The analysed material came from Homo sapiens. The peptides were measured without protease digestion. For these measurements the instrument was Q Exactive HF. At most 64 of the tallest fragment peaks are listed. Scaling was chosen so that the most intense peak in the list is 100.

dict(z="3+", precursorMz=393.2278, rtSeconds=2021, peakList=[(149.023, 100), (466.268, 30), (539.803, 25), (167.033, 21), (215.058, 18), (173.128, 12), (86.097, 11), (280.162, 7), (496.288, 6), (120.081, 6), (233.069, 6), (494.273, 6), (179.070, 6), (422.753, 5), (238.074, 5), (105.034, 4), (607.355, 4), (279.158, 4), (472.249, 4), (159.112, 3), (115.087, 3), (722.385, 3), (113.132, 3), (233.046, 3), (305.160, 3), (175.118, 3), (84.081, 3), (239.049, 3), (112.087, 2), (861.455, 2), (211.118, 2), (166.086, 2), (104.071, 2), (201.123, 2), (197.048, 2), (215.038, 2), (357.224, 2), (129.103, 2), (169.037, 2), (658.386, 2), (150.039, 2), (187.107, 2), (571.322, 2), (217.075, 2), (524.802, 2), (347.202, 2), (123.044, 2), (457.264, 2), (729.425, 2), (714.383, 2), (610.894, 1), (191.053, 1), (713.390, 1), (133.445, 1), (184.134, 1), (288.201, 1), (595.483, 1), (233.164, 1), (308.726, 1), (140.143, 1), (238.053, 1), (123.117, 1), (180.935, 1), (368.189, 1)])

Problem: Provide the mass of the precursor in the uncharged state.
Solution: It is 1176.662 Da, since (m/z − 1.00728) × 3 gives that value.

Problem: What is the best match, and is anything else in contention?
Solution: {"VSLRDITARF": 0.99}

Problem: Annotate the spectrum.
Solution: 86.097 = L/I immonium | 112.087 = R-NH3 immonium | 120.081 = F immonium | 159.112 = a2 | 166.086 = y1 | 187.107 = b2 | 305.160 = y2-NH3 | 357.224 = int. SLR | 472.249 = int. SLRD | 494.273 = y4 | 496.288 = y8++ | 539.803 = y9++ | 571.322 = b5 | 607.355 = y5 | 722.385 = y6 | 861.455 = y7-NH3

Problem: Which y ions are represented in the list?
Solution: y1, y4, y5, y6, y8 and y9.

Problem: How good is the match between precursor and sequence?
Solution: Error +0.1 ppm vs. calculated m/z 393.2278.